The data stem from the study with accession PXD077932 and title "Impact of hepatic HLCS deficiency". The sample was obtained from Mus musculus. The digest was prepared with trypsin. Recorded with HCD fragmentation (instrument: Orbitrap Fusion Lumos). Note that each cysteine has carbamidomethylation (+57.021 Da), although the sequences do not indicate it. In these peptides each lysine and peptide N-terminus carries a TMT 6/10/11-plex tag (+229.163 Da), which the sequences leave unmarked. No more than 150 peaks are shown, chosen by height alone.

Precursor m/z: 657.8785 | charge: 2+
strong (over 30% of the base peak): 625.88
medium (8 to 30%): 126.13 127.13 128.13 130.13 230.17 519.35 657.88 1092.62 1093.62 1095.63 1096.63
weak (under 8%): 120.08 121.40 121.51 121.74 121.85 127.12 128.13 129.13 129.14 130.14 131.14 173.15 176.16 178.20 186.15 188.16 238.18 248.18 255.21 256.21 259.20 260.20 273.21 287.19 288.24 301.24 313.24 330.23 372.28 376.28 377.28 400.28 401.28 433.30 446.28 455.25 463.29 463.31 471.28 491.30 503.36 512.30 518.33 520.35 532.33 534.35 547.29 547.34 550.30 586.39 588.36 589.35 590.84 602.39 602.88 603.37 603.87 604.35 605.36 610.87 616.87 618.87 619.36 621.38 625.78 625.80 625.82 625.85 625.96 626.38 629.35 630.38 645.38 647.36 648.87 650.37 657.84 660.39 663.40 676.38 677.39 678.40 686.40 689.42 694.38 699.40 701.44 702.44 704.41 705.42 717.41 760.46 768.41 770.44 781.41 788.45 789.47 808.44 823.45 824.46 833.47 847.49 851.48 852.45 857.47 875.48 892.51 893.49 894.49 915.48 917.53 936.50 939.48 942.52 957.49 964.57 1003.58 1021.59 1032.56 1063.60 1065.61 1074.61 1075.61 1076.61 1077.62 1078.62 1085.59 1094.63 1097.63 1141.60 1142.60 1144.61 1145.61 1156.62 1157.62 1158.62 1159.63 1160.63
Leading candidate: GLFM[Oxidation]SASK (confident, 99%)
Mods: oxidation on M4; Formula: C53[13C]8H101N11[15N]2O16S; Explained intensity: 70%; Cleavages seen: 7 of 7; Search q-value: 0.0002; Taxon: Mus musculus; Precursor neutral mass: 1313.742 Da
Interpreted peaks: 120.08 (imm. F), 126.13 (reporter ion), 127.12 (reporter ion), 127.13 (reporter ion), 128.13 (reporter ion), 128.13 (reporter ion), 129.13 (reporter ion), 129.14 (reporter ion), 130.13 (reporter ion), 130.14 (reporter ion), 131.14 (reporter ion), 230.17 (cleaved tag), 259.20 (a1), 287.19 (b1), 372.28 (a2), 376.28 (y1), 377.28 (y1 isotope), 400.28 (b2), 401.28 (b2 isotope), 446.28 (y2-NH3), 463.31 (y2), 519.35 (a3), 520.35 (a3 isotope), 534.35 (y3), 547.34 (b3), 603.37 (y4-H2O), 604.35 (y4-NH3), 621.38 (y4), 625.88 (prec-CH4SO 2+), 626.38 (prec-CH4SO 2+ isotope), 630.38 (b4-CH4SO), 648.87 (prec-H2O 2+), 657.88 (prec 2+), 694.38 (b4), 704.41 (y5-CH4SO), 705.42 (y5-CH4SO isotope), 717.41 (b5-CH4SO), 768.41 (y5), 781.41 (b5), 788.45 (b6-CH4SO), 824.46 (a6), 851.48 (y6-CH4SO), 852.45 (b6), 875.48 (b7-CH4SO), 915.48 (y6), 939.48 (b7), 964.57 (y7-CH4SO)